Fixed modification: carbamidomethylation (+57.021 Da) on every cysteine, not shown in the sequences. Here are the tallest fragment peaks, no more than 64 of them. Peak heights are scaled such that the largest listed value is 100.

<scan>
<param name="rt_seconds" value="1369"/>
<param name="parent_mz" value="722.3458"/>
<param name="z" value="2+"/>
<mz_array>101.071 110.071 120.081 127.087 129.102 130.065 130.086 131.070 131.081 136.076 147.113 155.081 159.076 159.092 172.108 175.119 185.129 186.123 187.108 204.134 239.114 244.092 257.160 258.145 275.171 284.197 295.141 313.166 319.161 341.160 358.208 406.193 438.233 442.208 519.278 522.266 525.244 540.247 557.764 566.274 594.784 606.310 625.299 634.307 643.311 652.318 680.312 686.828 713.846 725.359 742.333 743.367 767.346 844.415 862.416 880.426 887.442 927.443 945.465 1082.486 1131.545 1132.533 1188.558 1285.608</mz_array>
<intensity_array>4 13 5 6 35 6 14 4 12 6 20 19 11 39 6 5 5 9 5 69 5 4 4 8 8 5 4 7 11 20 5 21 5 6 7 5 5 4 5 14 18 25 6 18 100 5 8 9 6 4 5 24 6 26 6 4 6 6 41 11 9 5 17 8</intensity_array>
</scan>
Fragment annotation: 147.113 y1 | 204.134 y2 | 319.161 y3 | 406.193 y4 | 519.278 y5 | 606.310 y6 | 743.367 y7 | 844.415 y8 | 945.465 y9 | 1131.545 y10 | 566.274 y10^2 | 1188.558 y11 | 594.784 y11^2 | 1285.608 y12 | 643.311 y12^2 | 686.828 y13^2 | 159.076 b2 | 129.102 y1-18 | 130.086 y1-17 | 186.123 y2-18 | 187.108 y2-17 | 725.359 y7-18 | 557.764 y10-17^2 | 634.307 y12-18^2 | 295.141 b4-18 | 131.081 a2 | 127.087 int. PG-28 | 155.081 int. PG | 239.114 int. TH | 341.160 int. PGW | 442.208 int. PGWT | 680.312 int. PGWTTH | 110.071 imm. H | 159.092 imm. W
Best hit: ASPGWTTHSISDGK (0.99)
PTMs: none
Formula: C62H94N18O22
Calculated mass: 1442.6790 Da
Mass error: -1.4 ppm
Explained intensity: 79%
Bonds covered: 13 of 13
Protein match: Prostaglandin reductase 1 (PTGR1, Q14914)
Taxon: Homo sapiens
Precursor neutral mass: 1442.677 Da
Stretches of unproven order: none

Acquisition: The biological source of the sample is Homo sapiens. Fragmentation mode: HCD.